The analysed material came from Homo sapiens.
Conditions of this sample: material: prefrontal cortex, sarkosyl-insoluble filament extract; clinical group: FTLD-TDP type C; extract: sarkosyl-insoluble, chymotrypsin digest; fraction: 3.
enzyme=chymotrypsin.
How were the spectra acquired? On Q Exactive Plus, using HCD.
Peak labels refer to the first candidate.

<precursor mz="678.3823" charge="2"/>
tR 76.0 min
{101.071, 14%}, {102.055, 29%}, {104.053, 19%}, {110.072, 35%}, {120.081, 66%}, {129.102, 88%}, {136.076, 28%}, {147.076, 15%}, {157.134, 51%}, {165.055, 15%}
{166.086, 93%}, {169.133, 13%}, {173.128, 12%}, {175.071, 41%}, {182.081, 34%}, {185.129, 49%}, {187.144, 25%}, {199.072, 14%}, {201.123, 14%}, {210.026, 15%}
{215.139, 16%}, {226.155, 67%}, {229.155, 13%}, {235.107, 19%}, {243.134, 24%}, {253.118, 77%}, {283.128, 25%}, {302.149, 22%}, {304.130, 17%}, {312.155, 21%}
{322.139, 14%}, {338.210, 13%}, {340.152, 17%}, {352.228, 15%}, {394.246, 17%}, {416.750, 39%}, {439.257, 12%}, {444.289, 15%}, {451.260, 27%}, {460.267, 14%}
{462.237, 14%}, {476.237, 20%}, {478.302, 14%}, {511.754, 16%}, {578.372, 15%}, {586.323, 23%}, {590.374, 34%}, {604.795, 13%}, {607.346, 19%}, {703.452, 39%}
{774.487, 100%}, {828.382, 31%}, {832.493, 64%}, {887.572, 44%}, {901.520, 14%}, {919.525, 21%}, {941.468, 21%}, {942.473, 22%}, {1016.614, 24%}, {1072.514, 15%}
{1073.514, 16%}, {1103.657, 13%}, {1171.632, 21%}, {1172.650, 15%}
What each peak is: 166.086 = y1; 253.118 = y2; 340.152 = y3; 1171.632 = y11; 586.323 = y11++; 185.129 = b2; 578.372 = b6; 338.210 = b7++; 774.487 = b8; 887.572 = b9; 444.289 = b9++; 1016.614 = b10; 235.107 = y2-H2O; 322.139 = y3-H2O; 157.134 = a2; 394.246 = int. APKP; 439.257 = int. PVLE; 478.302 = int. PAPVL; 607.346 = int. PAPVLE; 102.055 = imm E; 120.081 = imm F
Candidates:
  LAPKPAPVLESSF: 99%
Mods: none
Chemical formula: C64H102N14O18
Calculated monoisotopic mass: 1354.7497 Da
Explained intensity: 41%
Backbone bonds with an ion: 8 of 12
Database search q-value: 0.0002
Protein match: AP-3 complex subunit beta-2 (AP3B2, Q13367)
Position in protein: 604-616
Taxon: Homo sapiens
Residues whose order the peaks leave open: L1-A2, P3-A6